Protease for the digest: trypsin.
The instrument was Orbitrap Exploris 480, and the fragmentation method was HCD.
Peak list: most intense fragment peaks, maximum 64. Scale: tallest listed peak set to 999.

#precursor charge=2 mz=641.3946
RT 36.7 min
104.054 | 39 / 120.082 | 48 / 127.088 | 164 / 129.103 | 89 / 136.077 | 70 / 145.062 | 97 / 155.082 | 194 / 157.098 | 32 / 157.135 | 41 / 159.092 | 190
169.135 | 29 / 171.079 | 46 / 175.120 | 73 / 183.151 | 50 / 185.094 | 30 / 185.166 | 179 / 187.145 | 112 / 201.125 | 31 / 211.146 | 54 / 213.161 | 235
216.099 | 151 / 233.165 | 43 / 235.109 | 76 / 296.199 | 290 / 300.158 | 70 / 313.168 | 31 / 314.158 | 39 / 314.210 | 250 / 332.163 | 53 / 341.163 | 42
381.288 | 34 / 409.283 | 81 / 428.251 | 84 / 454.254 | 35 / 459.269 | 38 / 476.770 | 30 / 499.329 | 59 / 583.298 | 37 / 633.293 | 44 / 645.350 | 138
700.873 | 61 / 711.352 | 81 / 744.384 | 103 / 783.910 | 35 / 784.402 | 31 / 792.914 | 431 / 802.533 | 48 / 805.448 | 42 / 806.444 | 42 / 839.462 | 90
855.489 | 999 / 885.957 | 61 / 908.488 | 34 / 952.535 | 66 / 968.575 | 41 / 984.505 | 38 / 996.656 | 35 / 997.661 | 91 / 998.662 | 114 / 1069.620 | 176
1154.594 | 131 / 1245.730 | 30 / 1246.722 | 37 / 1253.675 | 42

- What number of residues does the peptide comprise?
  Residue count: 11.

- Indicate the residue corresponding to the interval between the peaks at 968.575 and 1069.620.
  The difference is 101.045, which corresponds to threonine (T), residue mass 101.048.

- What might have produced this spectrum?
  LVTIPIWGQVR
Certainty: very strong, 99%

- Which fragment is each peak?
  y1 = 175.120, y4 = 459.269, y5 = 645.350, y7 = 855.489, y7 2+ = 428.251, y8 = 968.575, y9 = 1069.620, b2 = 213.161, b3 = 314.210, b3-H2O = 296.199, b4-H2O = 409.283, a2 = 185.166, int(IP-CO) = 183.151, int(VT) = 201.125, int(IP) = 211.146, immonium W = 159.092

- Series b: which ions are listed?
  b2 and b3.

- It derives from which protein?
  Putative tRNA (cytidine(34)-2'-O)-methyltransferase (C3Y92_13060, A0A4P6HN94, Solidesulfovibrio carbinolicus), residues 121 to 131.

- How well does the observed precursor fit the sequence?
  By calculation the m/z is 641.3875, which means an error of +11.0 ppm.